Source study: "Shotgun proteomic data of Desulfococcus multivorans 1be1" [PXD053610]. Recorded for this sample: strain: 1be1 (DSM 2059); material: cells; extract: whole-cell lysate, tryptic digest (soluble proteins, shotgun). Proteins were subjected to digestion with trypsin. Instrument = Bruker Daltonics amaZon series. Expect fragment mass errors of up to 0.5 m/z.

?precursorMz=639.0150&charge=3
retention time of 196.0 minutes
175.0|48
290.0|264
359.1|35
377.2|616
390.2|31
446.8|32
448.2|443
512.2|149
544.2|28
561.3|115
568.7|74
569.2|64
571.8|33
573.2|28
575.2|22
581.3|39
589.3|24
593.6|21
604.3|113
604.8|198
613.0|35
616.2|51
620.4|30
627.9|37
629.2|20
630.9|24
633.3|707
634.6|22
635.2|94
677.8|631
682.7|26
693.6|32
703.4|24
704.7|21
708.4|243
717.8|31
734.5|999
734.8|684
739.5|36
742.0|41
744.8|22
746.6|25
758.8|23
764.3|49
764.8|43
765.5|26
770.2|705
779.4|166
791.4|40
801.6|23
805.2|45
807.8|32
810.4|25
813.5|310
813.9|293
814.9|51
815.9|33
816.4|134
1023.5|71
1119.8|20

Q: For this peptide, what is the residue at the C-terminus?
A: Arginine, i.e. R.

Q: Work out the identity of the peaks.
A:
mz,ion
290.0,y2+ +DR
377.2,y3+ +S
448.2,y4+ +A
561.3,y5+ +L
708.4,y6+ +F
779.4,y7+ +A
390.2,y7++
446.8,y8++ +I
816.4,y15++
739.5,b7+
810.4,b8+ +A
1023.5,b10+ +NV
512.2,b10++
604.3,b12++ +IA
677.8,b13++ +F
734.5,b14++ +L
770.2,b15++ +A
813.5,b16++ +S
633.3,parent-H2O+++

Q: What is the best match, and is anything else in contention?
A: {"VGQPEDLANVIAFLASDR": "99%"}

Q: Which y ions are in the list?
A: y2, y3, y4, y5, y6, y7, y8 and y15.